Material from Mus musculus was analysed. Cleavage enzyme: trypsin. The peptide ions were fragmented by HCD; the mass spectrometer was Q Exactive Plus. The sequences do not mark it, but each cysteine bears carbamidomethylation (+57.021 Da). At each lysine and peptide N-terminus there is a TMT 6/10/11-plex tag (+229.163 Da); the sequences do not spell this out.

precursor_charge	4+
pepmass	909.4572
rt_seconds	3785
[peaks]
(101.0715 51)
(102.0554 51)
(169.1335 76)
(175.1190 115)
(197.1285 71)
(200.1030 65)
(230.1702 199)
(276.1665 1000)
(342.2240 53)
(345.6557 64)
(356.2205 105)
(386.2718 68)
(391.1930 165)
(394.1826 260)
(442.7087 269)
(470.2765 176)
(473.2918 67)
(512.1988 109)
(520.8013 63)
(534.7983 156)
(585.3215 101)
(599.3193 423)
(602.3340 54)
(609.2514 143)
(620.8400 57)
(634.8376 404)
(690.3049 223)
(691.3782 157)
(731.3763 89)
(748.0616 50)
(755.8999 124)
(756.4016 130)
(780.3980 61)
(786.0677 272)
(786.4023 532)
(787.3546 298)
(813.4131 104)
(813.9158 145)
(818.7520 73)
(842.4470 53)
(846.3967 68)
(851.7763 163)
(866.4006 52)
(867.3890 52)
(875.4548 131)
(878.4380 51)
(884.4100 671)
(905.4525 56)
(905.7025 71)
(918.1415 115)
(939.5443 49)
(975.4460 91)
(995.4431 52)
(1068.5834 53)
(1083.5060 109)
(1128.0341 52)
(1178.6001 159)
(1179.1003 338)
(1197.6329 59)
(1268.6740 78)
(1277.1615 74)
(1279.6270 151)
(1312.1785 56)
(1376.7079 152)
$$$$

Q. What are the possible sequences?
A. RVPEVEEEALEDEEKDPVAQPPPSDDTR
ID confidence: 99%
Alternatives: nothing close

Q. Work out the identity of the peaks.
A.
mz,ion
101.0715,imm(Q)
102.0554,imm(E)
169.1335,int(VP-CO)
175.1190,y1
197.1285,int(VP)
200.1030,int(AQ)
230.1702,whole tag
276.1665,y2
345.6557,y6++
356.2205,b4++
386.2718,b1
391.1930,y3
394.1826,y7++
442.7087,y8++
470.2765,b6++
473.2918,int(KD)
512.1988,int(PPSDD)
534.7983,b7++
599.3193,b8++
602.3340,int(EKD)
609.2514,int(PPPSDD)
634.8376,b9++
690.3049,y6
691.3782,b10++
731.3763,int(DEEK)
755.8999,b11++
756.4016,b11++ M+1
786.0677,b16+++
786.4023,b16+++ M+1
787.3546,y7
813.4131,b12++
813.9158,b12++ M+1
866.4006,y8-H2O
867.3890,y8-NH3
884.4100,y8
939.5443,b6
995.4431,y9-NH3
1068.5834,b7
1083.5060,y10
1178.6001,b16++
1179.1003,b16++ M+1
1197.6329,b8
1268.6740,b9
1279.6270,y12
1312.1785,b19++

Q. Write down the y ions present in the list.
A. y1, y2, y3, y6, y7, y8, y10 and y12.

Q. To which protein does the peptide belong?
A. U4/U6.U5 tri-snRNP-associated protein 1 (Sart1, Q9Z315), residues 446 to 473.

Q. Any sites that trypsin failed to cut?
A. Missed sites: 2, after R1 and K15.